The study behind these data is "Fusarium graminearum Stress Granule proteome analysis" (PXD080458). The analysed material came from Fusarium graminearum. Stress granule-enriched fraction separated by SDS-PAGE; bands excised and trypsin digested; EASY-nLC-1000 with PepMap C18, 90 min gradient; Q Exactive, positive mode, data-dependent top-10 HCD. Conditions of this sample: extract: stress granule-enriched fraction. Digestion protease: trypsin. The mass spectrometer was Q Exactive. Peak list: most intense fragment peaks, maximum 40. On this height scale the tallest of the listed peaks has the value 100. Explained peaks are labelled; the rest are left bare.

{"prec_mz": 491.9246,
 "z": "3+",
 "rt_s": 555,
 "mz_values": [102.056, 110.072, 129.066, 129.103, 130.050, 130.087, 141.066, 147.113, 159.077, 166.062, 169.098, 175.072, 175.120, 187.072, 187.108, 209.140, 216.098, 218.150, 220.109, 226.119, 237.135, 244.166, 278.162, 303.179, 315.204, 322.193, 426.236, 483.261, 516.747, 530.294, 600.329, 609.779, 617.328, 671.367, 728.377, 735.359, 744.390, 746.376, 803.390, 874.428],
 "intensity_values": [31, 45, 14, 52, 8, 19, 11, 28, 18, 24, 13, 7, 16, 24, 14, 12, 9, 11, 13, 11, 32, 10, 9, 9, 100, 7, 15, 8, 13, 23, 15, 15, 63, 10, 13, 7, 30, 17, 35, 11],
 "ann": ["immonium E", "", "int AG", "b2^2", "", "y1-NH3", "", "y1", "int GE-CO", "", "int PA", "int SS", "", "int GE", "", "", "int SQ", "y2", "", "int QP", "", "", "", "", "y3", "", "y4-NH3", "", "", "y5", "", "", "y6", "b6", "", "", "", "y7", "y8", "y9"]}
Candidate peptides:
  KKDVEAGESSQPAK	0.99
Intensity explained: 62%; Backbone bonds with an ion: 9 of 13